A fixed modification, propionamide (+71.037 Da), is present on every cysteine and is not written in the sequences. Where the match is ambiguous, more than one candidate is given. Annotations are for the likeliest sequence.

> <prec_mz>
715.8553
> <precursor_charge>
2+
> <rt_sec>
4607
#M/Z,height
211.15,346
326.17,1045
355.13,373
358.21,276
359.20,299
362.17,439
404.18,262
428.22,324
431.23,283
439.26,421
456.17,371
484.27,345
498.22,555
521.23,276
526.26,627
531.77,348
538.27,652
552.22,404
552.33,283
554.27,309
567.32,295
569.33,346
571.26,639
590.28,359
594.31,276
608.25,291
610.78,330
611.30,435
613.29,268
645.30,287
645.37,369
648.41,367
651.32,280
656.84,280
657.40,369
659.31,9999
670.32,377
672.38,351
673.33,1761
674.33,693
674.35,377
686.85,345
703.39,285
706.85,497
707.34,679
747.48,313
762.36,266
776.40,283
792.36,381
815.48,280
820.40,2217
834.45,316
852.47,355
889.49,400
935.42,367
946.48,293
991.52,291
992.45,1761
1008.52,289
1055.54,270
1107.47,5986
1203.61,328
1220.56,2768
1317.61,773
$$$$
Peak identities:
526.26: y4
673.33: y5
820.40: y6
935.42: y7
992.45: y8
1107.47: y9
1220.56: y10
610.78: y10(2+)
1317.61: y11
659.31: y11(2+)
439.26: b4
611.30: b6
706.85: precursor-H2O(2+)
707.34: precursor-NH3(2+)
326.17: int. PID
498.22: int. PIDGD
Candidate: IPIDGDFFSYTR
Est. probability: 0.99
Modifications: none | Chemical formula: C67H95N15O20 | Error: +5.8 ppm | Backbone bonds with an ion: 8 of 11 | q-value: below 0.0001 | Observed mass: 1429.696 Da | Termini: one end was not made by the enzyme | Order taken from the database: S9-R12

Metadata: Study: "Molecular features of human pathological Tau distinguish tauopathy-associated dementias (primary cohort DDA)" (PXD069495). In terms of species, the sample is from Homo sapiens. Conditions of this sample: material: cerebral cortex; clinical group: Alzheimer disease; extract: sarkosyl-insoluble fraction. The proteins had been digested by trypsin. Instrument of acquisition: timsTOF Pro.